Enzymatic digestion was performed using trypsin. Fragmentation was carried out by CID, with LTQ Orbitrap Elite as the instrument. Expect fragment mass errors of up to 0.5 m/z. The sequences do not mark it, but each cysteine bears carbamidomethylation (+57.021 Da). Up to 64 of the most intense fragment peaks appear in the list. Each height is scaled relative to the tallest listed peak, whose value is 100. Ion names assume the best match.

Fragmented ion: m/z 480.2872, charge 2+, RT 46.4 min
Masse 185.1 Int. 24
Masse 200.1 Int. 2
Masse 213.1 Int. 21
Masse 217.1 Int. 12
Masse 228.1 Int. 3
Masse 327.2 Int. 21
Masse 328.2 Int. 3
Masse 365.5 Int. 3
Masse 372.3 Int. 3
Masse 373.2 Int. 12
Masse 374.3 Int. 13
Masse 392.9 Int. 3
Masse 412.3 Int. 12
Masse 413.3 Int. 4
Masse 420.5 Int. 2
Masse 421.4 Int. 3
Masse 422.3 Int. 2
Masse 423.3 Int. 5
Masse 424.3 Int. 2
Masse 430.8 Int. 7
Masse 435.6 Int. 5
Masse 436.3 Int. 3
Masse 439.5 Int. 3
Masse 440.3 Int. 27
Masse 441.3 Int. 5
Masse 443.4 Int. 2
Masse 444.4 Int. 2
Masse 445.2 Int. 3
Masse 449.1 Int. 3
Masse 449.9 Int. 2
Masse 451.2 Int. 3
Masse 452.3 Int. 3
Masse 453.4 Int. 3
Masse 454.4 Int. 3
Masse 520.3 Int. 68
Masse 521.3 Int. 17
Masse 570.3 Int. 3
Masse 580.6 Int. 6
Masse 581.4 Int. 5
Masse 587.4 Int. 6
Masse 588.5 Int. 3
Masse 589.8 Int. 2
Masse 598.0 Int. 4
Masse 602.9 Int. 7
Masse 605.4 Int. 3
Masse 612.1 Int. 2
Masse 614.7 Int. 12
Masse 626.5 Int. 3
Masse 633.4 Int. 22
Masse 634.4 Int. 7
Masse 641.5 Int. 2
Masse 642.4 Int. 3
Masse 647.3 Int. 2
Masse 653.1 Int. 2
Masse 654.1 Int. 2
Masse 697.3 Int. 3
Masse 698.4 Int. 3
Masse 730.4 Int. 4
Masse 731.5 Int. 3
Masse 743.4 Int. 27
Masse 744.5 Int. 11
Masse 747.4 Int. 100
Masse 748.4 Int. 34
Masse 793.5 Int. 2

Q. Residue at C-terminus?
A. Threonine, symbol T.

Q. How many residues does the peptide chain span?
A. The peptide is 8 residues long.

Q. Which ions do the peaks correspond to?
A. y2 +PT (217.1), y3 +R (373.2), y4 +F (520.3), y5 +L (633.4), y6 +N (747.4), y6++ (374.3), b2 +VI (213.1), b3 +N (327.2), b4 +L (440.3), b5 +F (587.4), b6 +R (743.4), y6-NH3 (730.4), b4-NH3 (423.3), b5-NH3 (570.3), a2 (185.1), b4 13C (441.3), y4 13C (521.3), b5 13C (588.5), y5 13C (634.4), b6 13C (744.5), y6 13C (748.4)

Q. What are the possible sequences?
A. VINLFRPT, 99%

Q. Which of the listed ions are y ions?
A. y2, y3, y4, y5 and y6.

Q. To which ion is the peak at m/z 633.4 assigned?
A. mz=633.4; ion=y5; description=the last 5 residues (LFRPT), charge 1+

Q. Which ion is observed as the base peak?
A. Peak at m/z 747.4, assigned y6: the last 6 residues (NLFRPT), charge 1+.

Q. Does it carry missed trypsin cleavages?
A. None.